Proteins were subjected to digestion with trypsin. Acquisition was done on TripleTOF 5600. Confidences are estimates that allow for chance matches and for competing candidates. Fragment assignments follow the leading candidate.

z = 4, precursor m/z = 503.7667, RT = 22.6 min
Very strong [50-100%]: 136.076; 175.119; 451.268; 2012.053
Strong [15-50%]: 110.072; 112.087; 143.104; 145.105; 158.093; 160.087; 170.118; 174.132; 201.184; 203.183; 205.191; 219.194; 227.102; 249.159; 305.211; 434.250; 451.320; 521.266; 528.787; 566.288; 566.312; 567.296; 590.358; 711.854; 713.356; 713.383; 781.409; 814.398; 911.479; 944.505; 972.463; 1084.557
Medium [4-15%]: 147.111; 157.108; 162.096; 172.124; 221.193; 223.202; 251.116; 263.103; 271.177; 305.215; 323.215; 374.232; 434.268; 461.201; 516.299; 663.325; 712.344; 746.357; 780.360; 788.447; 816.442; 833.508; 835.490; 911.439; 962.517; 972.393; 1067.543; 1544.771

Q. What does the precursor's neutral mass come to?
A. Using (m/z − 1.00728) × 4, the mass is 2011.038 Da.

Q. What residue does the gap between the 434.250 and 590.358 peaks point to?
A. Spacing 156.108 -> arginine (R), residue mass 156.101.

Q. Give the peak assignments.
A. immonium R-NH3 at 112.087; immonium Y at 136.076; y1-H2O at 157.108; y1-NH3 at 158.093; y1 at 175.119; y2-NH3 at 271.177; intact tag at 305.211; b1 at 434.250; y3 at 451.268; internal-PTFD at 461.201; b10³⁺ at 521.266; y4 at 566.288; b2 at 590.358; y10²⁺ at 663.325; y11²⁺ at 711.854; y5 at 713.356; b10²⁺ at 781.409; y6 at 814.398; b4 at 816.442; y7 at 911.479; y8 at 1067.543; b6-NH3 at 1084.557; b10-NH3 at 1544.771; prec at 2012.053

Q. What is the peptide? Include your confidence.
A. {"(itraq8)-ERPEERPTFDYLR": 0.99}